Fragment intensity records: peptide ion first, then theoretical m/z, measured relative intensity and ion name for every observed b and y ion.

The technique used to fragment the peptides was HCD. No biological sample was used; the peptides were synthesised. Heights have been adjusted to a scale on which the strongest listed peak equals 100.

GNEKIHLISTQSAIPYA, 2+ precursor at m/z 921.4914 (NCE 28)
172.072|1% b2+
253.118|13% y2+
350.171|100% y3+
463.255|5% y4+
542.293|3% b5+
611.333|2% b11++
654.849|5% b12++
679.352|4% b6+
690.367|21% b13++
746.910|16% b14++
792.436|6% b7+
795.436|3% b15++
876.968|4% b16++
905.520|13% b8+
992.552|2% b9+
1093.600|2% b10+
1221.659|4% b11+
1308.691|2% b12+
1379.728|12% b13+
1492.812|55% b14+

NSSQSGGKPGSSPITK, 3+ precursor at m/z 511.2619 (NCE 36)
147.113|17% y1+
202.082|26% b2+
248.160|34% y2+
289.114|3% b3+
393.721|17% y8++
457.769|3% y9++
458.297|27% y4+
486.280|1% y10++
514.790|9% y11++
545.329|3% y5+
558.306|24% y12++
622.336|6% y13++
632.361|6% y6+
665.852|8% y14++
689.383|15% y7+
709.368|6% y15++
786.436|100% y8+
914.531|2% y9+
971.552|2% y10+
1028.573|5% y11+
1115.605|8% y12+

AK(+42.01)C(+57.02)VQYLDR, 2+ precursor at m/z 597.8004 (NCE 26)
175.119|6% y1+
242.150|45% b2+
290.146|8% y2+
402.181|15% b3+
403.230|7% y3+
477.229|3% y7++
501.249|4% b4+
562.282|15% y8++
566.293|17% y4+
629.308|3% b5+
694.352|26% y5+
792.371|2% b6+
793.420|28% y6+
953.451|100% y7+

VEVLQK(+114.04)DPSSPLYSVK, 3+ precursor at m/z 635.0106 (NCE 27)
147.113|13% y1+
229.118|100% b2+
246.181|4% y2+
328.187|28% b3+
333.213|13% y3+
353.710|14% y6++
463.751|6% b7++
489.269|35% y9++
496.277|13% y4+
667.851|15% y11++
706.413|37% y6+
731.880|15% y12++
788.422|36% y13++
793.445|25% y7+
829.425|6% b14++
837.957|41% y14++
880.477|21% y8+
902.478|15% y15++
926.494|14% b7+
977.530|77% y9+
1092.557|20% y10+
1334.695|8% y11+

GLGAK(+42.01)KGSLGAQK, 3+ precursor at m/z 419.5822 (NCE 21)
171.113|9% b2+
299.171|2% b4+
403.230|3% y4+
479.788|5% y9++
515.306|4% y10++
516.314|1% y5+
543.817|100% y11++
660.367|2% y7+
788.462|1% y8+

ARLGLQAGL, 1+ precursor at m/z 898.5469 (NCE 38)
132.102|13% y1+
189.123|60% y2+
228.146|100% b2+
260.160|13% y3+
341.230|13% b3+
388.219|33% y4+
398.251|13% b4+
511.335|40% b5+
639.394|47% b6+
671.409|13% y7+
710.431|13% b7+
767.452|27% b8+
827.510|13% y8+

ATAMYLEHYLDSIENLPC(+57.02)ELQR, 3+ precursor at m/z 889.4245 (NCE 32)
173.092|2% b2+
175.119|9% y1+
244.129|5% b3+
303.178|5% y2+
401.697|21% y6++
416.262|3% y3+
545.304|3% y4+
698.316|5% b12++
705.335|6% y5+
802.388|100% y6+
915.472|6% y7+
917.419|4% b8+
932.943|3% b16++
1029.515|13% y8+
1080.482|6% b9+
1158.557|11% y9+
1193.566|7% b10+
1308.593|8% b11+
1395.625|7% b12+

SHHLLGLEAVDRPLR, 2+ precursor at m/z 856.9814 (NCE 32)
175.119|27% y1+
225.098|38% b2+
362.157|62% b3+
385.256|43% y3+
475.241|43% b4+
529.293|5% b10++
541.357|100% y4+
588.325|24% b5+
619.864|3% y11++
645.347|7% b6+
656.384|6% y5+
676.406|8% y12++
744.936|62% y13++
758.431|13% b7+
813.465|5% y14++
826.489|16% y7+
887.473|13% b8+
955.532|3% y8+
958.510|5% b9+
1057.579|5% b10+
1125.637|18% y10+
1172.606|37% b11+
1238.722|13% y11+
1328.707|8% b12+
1351.806|8% y12+
1488.865|3% y13+
1538.844|6% b14+

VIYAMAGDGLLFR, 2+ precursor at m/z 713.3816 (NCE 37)
175.119|51% y1+
213.160|73% b2+
322.187|12% y2+
376.223|25% b3+
435.271|11% y3+
447.260|10% b4+
548.355|2% y4+
605.377|100% y5+
720.404|9% y6+
777.425|53% y7+
848.462|67% y8+
979.503|56% y9+
1050.540|41% y10+
1213.603|52% y11+

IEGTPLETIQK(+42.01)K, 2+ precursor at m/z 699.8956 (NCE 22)
147.113|3% y1+
243.134|26% b2+
300.155|5% b3+
317.218|4% y2+
401.203|44% b4+
445.277|5% y3+
498.256|1% b5+
499.798|28% y8++
550.322|3% y9++
558.361|3% y4+
578.832|12% y10++
611.340|3% b6+
643.354|8% y11++
659.409|9% y5+
740.383|3% b7+
788.451|7% y6+
841.430|1% b8+
901.535|3% y7+
954.514|2% b9+
998.588|100% y8+
1082.573|2% b10+
1099.636|3% y9+
1156.657|28% y10+
1252.678|3% b11+
1285.700|2% y11+

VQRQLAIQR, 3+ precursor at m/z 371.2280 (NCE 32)
175.119|52% y1+
192.621|1% b3++
228.134|3% b2+
256.651|5% b4++
303.178|33% y2+
313.193|2% b5++
384.235|20% b3+
416.262|61% y3+
442.775|27% y7++
469.283|5% b8++
487.299|69% y4+
506.804|100% y8++
512.294|30% b4+
600.383|15% y5+
625.378|9% b5+
696.415|7% b6+
728.441|16% y6+